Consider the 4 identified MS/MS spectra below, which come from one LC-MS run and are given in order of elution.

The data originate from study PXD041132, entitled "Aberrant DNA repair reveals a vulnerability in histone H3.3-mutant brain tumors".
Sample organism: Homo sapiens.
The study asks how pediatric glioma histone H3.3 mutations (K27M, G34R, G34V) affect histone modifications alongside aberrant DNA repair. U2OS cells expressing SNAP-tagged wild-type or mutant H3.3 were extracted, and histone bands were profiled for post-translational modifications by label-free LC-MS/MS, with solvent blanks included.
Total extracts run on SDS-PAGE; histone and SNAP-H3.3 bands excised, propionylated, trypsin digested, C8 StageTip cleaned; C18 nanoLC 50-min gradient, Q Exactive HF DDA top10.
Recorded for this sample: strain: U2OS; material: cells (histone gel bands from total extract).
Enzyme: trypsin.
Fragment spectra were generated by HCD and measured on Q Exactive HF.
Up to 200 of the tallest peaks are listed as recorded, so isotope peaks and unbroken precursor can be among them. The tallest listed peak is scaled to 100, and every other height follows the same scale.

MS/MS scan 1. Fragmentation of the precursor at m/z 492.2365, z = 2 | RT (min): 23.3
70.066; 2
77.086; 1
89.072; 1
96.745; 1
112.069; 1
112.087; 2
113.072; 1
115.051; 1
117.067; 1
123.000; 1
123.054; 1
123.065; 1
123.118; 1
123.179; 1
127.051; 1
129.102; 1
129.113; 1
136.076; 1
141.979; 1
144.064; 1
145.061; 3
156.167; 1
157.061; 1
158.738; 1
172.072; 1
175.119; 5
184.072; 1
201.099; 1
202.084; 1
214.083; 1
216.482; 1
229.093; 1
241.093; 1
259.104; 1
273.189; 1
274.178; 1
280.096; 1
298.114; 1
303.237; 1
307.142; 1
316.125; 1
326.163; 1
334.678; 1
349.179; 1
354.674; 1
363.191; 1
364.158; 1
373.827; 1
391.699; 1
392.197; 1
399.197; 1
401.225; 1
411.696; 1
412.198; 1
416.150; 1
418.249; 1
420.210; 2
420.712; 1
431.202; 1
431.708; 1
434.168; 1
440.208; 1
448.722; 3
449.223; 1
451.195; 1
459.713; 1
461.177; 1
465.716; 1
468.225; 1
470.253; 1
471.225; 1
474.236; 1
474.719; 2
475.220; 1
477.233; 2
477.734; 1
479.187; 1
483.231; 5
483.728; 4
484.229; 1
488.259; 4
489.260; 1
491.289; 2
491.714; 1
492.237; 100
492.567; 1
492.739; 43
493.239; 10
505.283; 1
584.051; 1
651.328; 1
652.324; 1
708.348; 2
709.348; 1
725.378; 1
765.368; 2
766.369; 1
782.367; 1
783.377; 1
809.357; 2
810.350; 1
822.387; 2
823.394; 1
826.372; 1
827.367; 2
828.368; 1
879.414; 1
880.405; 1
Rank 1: SGGGGYSSRR
Estimated probability: 99%
PTMs: none
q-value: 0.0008
Marked peaks: {"175.119": "y1", "418.249": "y3", "505.283": "y4", "334.678": "y5^2+", "725.378": "y6", "363.191": "y6^2+", "391.699": "y7^2+", "420.210": "y8^2+", "448.722": "y9^2+", "145.061": "b2", "202.084": "b3", "259.104": "b4", "316.125": "b5", "479.187": "b6", "809.357": "b9", "401.225": "y3-NH3", "488.259": "y4-NH3", "651.328": "y5-NH3", "326.163": "y5-NH3^2+", "708.348": "y6-NH3", "354.674": "y6-NH3^2+", "765.368": "y7-NH3", "822.387": "y8-NH3", "411.696": "y8-NH3^2+", "879.414": "y9-NH3", "440.208": "y9-NH3^2+", "127.051": "b2-H2O", "184.072": "b3-H2O", "241.093": "b4-H2O", "298.114": "b5-H2O", "461.177": "b6-H2O", "117.067": "a2", "451.195": "a6", "483.231": "precursor-H2O^2+", "492.237": "precursor^2+", "115.051": "int GG", "172.072": "int GGG", "229.093": "int GGGG", "112.087": "immonium R-NH3", "129.113": "immonium R", "136.076": "immonium Y", "412.198": "y8-NH3^2+ M+1", "420.712": "y8^2+ M+1", "449.223": "y9^2+ M+1", "489.260": "y4-NH3 M+1", "492.739": "precursor^2+ M+1", "493.239": "precursor^2+ M+2", "709.348": "y6-NH3 M+1", "766.369": "y7-NH3 M+1", "823.394": "y8-NH3 M+1"}

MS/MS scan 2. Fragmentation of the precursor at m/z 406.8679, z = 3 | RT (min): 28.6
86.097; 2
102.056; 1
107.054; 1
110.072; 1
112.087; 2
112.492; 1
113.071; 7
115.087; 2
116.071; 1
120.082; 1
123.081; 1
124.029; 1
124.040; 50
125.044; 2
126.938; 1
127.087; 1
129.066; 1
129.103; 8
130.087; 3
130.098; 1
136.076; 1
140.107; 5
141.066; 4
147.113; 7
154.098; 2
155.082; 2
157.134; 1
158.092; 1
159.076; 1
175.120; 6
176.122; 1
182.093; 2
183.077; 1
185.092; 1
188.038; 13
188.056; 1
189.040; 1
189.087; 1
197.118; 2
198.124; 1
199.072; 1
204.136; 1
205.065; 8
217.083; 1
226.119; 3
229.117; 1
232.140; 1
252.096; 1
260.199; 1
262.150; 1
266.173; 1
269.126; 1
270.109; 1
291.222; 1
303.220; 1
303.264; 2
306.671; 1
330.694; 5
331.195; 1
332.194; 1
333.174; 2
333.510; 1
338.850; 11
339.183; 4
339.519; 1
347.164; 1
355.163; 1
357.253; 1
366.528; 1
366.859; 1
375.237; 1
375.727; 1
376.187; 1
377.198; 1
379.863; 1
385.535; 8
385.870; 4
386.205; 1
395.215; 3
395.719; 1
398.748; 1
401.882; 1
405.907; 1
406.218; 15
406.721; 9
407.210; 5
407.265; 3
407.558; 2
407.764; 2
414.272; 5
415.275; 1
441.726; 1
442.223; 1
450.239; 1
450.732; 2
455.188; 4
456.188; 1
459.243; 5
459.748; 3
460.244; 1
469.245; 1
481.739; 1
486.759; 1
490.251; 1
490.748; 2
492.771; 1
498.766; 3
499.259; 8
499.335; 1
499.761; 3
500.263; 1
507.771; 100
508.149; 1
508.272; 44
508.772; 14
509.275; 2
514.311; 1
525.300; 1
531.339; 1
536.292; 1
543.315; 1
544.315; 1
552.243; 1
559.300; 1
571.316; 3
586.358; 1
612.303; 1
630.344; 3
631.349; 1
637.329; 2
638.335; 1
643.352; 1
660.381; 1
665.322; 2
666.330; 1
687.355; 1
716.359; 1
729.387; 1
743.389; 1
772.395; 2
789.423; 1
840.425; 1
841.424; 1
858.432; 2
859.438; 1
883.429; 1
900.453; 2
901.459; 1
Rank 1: GM[Oxidation]PQEERLSR
Estimated probability: 99%
PTMs: oxidation on M2
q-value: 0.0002
Marked peaks: {"175.120": "y1", "262.150": "y2", "375.237": "y3", "531.339": "y4", "266.173": "y4^2+", "660.381": "y5", "330.694": "y5^2+", "789.423": "y6", "395.215": "y6^2+", "459.243": "y7^2+", "507.771": "y8^2+", "338.850": "y8^3+", "205.065": "b2", "158.092": "y1-NH3", "514.311": "y4-NH3", "643.352": "y5-NH3", "772.395": "y6-NH3", "900.453": "y7-NH3", "450.239": "y7-H2O^2+", "450.732": "y7-NH3^2+", "498.766": "y8-H2O^2+", "499.259": "y8-NH3^2+", "141.066": "b2-CH4SO", "385.535": "precursor-CH4SO^3+", "198.124": "int PQ-CO", "226.119": "int PQ", "355.163": "int PQE", "86.097": "immonium L/I", "102.056": "immonium E", "112.087": "immonium R-NH3", "176.122": "y1 M+1", "331.195": "y5^2+ M+1", "339.183": "y8^3+ M+1", "339.519": "y8^3+ M+2", "385.870": "precursor-CH4SO^3+ M+1", "386.205": "precursor-CH4SO^3+ M+2", "395.719": "y6^2+ M+1", "459.748": "y7^2+ M+1", "499.761": "y8-NH3^2+ M+1", "500.263": "y8-NH3^2+ M+2", "508.272": "y8^2+ M+1", "508.772": "y8^2+ M+2", "509.275": "y8^2+ M+3", "901.459": "y7-NH3 M+1"}

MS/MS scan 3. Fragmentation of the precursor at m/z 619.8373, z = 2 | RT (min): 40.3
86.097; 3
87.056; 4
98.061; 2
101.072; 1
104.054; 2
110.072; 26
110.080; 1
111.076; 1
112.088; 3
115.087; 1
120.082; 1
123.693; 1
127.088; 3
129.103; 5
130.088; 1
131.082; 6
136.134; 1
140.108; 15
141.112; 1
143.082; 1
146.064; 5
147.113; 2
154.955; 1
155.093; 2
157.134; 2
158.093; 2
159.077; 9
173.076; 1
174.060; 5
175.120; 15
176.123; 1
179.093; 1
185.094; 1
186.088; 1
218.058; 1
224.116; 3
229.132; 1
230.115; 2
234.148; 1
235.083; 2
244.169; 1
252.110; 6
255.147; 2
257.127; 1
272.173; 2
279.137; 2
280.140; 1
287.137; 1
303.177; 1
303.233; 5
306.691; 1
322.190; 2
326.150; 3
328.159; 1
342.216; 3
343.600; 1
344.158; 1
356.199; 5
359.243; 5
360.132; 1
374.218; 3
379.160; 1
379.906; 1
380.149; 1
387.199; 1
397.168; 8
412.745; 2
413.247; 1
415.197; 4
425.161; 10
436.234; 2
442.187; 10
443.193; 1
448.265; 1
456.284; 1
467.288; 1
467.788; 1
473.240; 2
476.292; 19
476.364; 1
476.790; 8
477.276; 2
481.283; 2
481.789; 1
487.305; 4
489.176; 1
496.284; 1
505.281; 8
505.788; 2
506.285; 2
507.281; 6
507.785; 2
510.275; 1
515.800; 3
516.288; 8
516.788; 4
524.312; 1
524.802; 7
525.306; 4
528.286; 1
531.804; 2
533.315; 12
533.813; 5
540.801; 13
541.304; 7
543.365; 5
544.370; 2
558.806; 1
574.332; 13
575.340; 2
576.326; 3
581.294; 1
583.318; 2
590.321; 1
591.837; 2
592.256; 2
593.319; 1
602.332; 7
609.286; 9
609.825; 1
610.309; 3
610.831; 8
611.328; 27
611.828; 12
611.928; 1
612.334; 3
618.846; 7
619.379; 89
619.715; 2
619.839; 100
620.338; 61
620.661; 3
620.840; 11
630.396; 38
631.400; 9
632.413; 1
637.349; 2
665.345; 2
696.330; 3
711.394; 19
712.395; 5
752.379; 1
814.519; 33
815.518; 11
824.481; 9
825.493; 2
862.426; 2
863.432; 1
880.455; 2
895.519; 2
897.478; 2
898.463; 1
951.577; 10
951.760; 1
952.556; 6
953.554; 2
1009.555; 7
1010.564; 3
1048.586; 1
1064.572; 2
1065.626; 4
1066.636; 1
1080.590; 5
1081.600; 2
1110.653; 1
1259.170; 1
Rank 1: SAAGGALHSLAGAR
Estimated probability: 90%
PTMs: none
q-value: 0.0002
Marked peaks: {"175.120": "y1", "303.177": "y3", "374.218": "y4", "487.305": "y5", "574.332": "y6", "711.394": "y7", "356.199": "y7^2+", "824.481": "y8", "412.745": "y8^2+", "895.519": "y9", "448.265": "y9^2+", "952.556": "y10", "1009.555": "y11", "505.281": "y11^2+", "1080.590": "y12", "540.801": "y12^2+", "576.326": "y13^2+", "159.077": "b2", "230.115": "b3", "287.137": "b4", "344.158": "b5", "415.197": "b6", "528.286": "b7", "665.345": "b8", "752.379": "b9", "1064.572": "b13", "158.093": "y1-NH3", "229.132": "y2-NH3", "496.284": "y11-H2O^2+", "531.804": "y12-H2O^2+", "326.150": "b5-H2O", "510.275": "b7-H2O", "131.082": "a2", "387.199": "a6", "637.349": "a8", "610.831": "precursor-H2O^2+", "611.328": "precursor-NH3^2+", "619.839": "precursor^2+", "186.088": "int AGG", "257.127": "int AAGG", "322.190": "int ALH", "86.097": "immonium L/I", "110.072": "immonium H", "112.088": "immonium R-NH3", "111.076": "immonium H M+1", "176.123": "y1 M+1", "413.247": "y8^2+ M+1", "505.788": "y11^2+ M+1", "506.285": "y11^2+ M+2", "541.304": "y12^2+ M+1", "575.340": "y6 M+1", "611.828": "precursor-NH3^2+ M+1", "612.334": "precursor-NH3^2+ M+2", "620.338": "precursor^2+ M+1", "620.840": "precursor^2+ M+2", "712.395": "y7 M+1", "953.554": "y10 M+1", "1010.564": "y11 M+1", "1081.600": "y12 M+1"}

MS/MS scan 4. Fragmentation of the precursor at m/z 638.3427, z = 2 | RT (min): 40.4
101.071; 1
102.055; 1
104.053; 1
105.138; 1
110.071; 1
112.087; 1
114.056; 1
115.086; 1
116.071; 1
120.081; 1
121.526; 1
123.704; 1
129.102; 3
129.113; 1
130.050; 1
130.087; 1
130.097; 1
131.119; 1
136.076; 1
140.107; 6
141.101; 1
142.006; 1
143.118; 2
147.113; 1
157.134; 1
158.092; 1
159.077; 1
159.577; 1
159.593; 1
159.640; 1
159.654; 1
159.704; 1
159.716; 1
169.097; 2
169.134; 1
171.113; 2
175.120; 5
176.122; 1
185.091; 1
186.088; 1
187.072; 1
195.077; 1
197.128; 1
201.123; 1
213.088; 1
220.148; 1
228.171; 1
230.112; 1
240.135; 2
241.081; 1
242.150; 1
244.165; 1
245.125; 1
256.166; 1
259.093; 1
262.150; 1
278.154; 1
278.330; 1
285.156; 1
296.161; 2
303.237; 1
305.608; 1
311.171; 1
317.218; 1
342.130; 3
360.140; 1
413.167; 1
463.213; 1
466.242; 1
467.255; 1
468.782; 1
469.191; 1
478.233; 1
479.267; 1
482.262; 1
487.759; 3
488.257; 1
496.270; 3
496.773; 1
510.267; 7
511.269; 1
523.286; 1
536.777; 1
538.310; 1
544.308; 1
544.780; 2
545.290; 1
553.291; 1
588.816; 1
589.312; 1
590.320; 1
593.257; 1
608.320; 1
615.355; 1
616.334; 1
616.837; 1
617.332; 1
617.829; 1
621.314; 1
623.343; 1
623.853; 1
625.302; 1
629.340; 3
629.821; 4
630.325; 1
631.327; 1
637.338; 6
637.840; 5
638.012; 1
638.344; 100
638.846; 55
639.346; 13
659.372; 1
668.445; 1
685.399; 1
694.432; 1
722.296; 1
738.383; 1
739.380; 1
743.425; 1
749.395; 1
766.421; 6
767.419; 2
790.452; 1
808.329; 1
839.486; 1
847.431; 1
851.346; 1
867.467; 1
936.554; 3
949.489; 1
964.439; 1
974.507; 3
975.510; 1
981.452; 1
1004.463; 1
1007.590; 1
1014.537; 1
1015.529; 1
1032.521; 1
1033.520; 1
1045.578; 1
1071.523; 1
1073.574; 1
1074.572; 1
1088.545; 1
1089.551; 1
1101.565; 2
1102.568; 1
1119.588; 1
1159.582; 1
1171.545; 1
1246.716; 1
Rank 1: VANPRLDTFSR
Estimated probability: 99%
PTMs: none
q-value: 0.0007
Marked peaks: {"175.120": "y1", "262.150": "y2", "510.267": "y4", "625.302": "y5", "738.383": "y6", "496.270": "y8^2+", "553.291": "y9^2+", "588.816": "y10^2+", "171.113": "b2", "285.156": "b3", "538.310": "b5", "766.421": "b7", "867.467": "b8", "1014.537": "b9", "1101.565": "b10", "158.092": "y1-NH3", "245.125": "y2-NH3", "974.507": "y8-NH3", "487.759": "y8-NH3^2+", "1088.545": "y9-NH3", "544.780": "y9-NH3^2+", "1159.582": "y10-NH3", "749.395": "b7-NH3", "143.118": "a2", "1073.574": "a10", "629.340": "precursor-H2O^2+", "638.344": "precursor^2+", "186.088": "int AN", "112.087": "immonium R-NH3", "120.081": "immonium F", "129.113": "immonium R", "176.122": "y1 M+1", "488.257": "y8-NH3^2+ M+1", "496.773": "y8^2+ M+1", "511.269": "y4 M+1", "638.846": "precursor^2+ M+1", "639.346": "precursor^2+ M+2", "739.380": "y6 M+1", "767.419": "b7 M+1", "975.510": "y8-NH3 M+1", "1074.572": "a10 M+1", "1089.551": "y9-NH3 M+1", "1102.568": "b10 M+1"}